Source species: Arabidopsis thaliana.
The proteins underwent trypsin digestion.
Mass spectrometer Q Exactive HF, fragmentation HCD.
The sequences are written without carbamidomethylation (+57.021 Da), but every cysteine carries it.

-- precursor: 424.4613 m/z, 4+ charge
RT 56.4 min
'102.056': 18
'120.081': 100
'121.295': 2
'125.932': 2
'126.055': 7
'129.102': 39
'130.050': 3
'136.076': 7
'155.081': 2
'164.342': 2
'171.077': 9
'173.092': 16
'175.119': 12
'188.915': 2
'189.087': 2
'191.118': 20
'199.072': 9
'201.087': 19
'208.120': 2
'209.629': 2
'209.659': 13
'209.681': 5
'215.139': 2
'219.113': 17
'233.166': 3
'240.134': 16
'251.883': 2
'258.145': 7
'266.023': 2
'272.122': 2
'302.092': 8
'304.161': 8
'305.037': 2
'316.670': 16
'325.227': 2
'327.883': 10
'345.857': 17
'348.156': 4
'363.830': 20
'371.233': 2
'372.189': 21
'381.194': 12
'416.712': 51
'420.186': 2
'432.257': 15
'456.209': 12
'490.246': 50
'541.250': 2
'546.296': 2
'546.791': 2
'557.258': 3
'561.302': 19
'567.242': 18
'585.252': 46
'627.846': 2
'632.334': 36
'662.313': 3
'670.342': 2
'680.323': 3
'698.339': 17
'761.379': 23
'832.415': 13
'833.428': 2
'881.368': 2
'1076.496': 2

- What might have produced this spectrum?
  ESEKELFAEAEKER (confidence 99%)

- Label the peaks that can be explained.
  120.08 Imm-F; 416.71 y7(2+); 490.25 y8(2+); 585.25 b5-18; 632.33 y5; 761.38 y6; 372.19 y6-18(2+); 191.12 internal FA-28; 201.09 internal AE; 561.30 y4; 102.06 a1; 698.34 b6-18; 219.11 internal FA; 240.13 internal EK-18; 316.67 y5(2+); 173.09 internal AE-28; 432.26 y3; 832.42 y7; 381.19 y6(2+); 175.12 y1; 456.21 b4-18; 199.07 b2-18; 304.16 y2; 258.15 internal EK; 348.16 internal FAE; 546.79 y9(2+); 272.12 internal AEA; 208.12 y3-17(2+); 189.09 a2